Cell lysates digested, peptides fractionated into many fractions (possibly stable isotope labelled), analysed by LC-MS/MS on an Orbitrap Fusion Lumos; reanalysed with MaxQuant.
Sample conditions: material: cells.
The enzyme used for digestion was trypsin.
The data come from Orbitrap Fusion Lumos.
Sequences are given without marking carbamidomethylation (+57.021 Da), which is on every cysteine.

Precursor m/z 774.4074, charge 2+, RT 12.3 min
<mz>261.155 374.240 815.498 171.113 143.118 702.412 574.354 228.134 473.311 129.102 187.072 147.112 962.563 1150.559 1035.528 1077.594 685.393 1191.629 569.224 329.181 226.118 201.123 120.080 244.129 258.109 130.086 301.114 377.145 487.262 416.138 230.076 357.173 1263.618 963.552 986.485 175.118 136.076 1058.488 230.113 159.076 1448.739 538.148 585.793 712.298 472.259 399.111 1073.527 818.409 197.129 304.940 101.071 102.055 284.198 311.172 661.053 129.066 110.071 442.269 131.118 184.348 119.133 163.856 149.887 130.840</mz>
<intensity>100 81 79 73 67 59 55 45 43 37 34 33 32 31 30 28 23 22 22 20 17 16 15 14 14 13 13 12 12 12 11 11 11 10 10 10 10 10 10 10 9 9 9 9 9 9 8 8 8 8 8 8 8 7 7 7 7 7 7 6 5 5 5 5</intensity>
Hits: {"VAGENDFLQTVINK": 0.99}
Modifications: none; Theoretical neutral mass: 1546.7991 Da; Mass error: +0.7 ppm; Intensity explained: 79%; Cleavages seen: 13 of 13; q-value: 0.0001; Precursor neutral mass: 1546.800 Da
Ions assigned:
imm Q	101.071
imm E	102.055
imm F	120.080
int(AG)	129.066
y1-H2O	129.102
y1-NH3	130.086
a2	143.118
y1	147.112
int(GE-CO)	159.076
b2	171.113
int(GE)	187.072
int(TV)	201.123
b3	228.134
int(ND)	230.076
int(QT)	230.113
y2-NH3	244.129
int(AGE)	258.109
y2	261.155
int(GEN)	301.114
a4	329.181
b4	357.173
y3	374.240
int(NDF)	377.145
int(GEND)	416.138
int(LQTV)	442.269
y4	473.311
b6-NH3	569.224
y5	574.354
y6-NH3	685.393
y6	702.412
y7	815.498
y8	962.563
b10-NH3	1058.488
y9	1077.594
y10	1191.629
y13	1448.739